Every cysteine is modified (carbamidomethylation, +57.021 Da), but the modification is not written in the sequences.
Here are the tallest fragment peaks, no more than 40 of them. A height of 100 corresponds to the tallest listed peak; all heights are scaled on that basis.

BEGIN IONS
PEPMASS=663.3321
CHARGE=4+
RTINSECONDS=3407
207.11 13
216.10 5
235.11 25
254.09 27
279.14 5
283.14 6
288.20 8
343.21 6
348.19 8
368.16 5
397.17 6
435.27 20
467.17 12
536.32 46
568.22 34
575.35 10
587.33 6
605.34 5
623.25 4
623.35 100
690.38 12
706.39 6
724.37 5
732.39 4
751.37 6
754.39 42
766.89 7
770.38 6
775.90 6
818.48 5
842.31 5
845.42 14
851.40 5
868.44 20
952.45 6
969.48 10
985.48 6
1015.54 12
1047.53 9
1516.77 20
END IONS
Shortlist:
#1 YALKVDKPASTM(ox)AASMTNMSTFLR, high
Calculated mass: 2649.2965 Da
Precursor mass error: +1.1 ppm
Matched intensity: 64%
Bond coverage: 14 of 23
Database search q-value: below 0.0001
From protein: Phosphoketolase (SMACR_06396, A0A8S8ZI62)
Fragment assignments: y2 (288.20) | y3 (435.27) | y4 (536.32) | y5 (623.35) | y6 (754.39) | y7 (868.44) | y8 (969.48) | b2 (235.11) | b3 (348.19) | b5 (575.35) | b6 (690.38) | b7 (818.48) | b14 2+ (732.39) | b15 2+ (775.90) | y5-H2O (605.34) | y7-NH3 (851.40) | y8-NH3 (952.45) | b15-H2O 2+ (766.89) | a2 (207.11) | int(TN) (216.10)

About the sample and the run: The sample was obtained from Sordaria macrospora. Conditions of this sample: strain: R19027 (wild type); genotype: wild type; genome: PRJNA391581; material: mycelium; time: 7 days; medium: BMM liquid medium; method: trypsin digestion, pH 8. The proteins underwent trypsin digestion.